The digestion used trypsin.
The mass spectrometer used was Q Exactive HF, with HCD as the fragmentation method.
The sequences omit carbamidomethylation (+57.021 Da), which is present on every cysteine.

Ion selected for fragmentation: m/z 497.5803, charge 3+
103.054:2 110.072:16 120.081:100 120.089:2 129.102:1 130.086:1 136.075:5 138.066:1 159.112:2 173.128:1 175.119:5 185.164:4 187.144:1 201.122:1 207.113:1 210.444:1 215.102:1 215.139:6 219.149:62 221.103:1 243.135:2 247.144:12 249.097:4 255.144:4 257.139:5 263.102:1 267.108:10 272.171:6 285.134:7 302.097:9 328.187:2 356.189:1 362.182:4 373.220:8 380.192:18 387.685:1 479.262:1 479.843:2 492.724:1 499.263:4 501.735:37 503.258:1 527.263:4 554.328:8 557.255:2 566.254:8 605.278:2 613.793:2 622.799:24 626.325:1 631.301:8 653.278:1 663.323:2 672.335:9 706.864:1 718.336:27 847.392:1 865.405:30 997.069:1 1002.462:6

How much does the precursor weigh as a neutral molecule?
M = (m/z − 1.00728) × 3 = 1489.719 Da.

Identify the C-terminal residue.
Residue: arginine (R).

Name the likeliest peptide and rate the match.
  FVLEHFSEETPR [high, 99%]

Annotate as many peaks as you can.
{"imm. H": 110.072, "imm. F": 120.081, "y1": 175.119, "int. LE-CO": 215.139, "a2": 219.149, "int. LE": 243.135, "b2": 247.144, "int. EH-H2O": 249.097, "y2-NH3": 255.144, "int. HF-CO": 257.139, "int. EH": 267.108, "y2": 272.171, "int. HF": 285.134, "y3-NH3": 356.189, "int. LEH-H2O": 362.182, "y3": 373.220, "int. LEH": 380.192, "int. VLEH": 479.262, "y8++": 501.735, "int. LEHF": 527.263, "y9-H2O++": 557.255, "y9++": 566.254, "y10-H2O++": 613.793, "y10++": 622.799, "b5": 626.325, "y5": 631.301, "y11-H2O++": 663.323, "y11++": 672.335, "y6": 718.336, "y7-H2O": 847.392, "y7": 865.405, "y8": 1002.462}

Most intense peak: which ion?
At m/z 120.081: imm. F, corresponding to the immonium ion of phenylalanine.